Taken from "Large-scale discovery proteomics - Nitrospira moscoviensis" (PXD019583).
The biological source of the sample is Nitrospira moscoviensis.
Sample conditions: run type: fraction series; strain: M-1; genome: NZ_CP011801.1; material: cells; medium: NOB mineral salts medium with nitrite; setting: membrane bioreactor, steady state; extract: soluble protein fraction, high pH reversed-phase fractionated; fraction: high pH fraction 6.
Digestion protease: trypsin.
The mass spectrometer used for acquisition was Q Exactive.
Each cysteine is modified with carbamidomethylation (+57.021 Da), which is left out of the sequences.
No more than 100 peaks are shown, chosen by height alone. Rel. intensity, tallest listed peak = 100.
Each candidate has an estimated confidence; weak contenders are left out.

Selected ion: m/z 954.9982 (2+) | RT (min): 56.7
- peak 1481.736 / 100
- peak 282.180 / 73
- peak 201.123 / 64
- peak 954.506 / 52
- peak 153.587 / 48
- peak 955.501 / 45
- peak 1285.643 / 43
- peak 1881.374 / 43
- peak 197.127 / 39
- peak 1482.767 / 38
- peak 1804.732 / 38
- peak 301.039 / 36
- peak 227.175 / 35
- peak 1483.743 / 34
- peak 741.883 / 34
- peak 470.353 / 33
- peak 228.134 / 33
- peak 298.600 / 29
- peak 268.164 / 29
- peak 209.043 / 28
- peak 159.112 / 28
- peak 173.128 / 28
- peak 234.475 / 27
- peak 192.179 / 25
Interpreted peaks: y10 1285.643, y12 +PV 1481.736, b2 +LS 201.123, b3-H2O 282.180, a2 173.128, internal-PVA 268.164
Peptide matches: {"LSVQPVAEKEWNHIMK": "tentative, 60%"}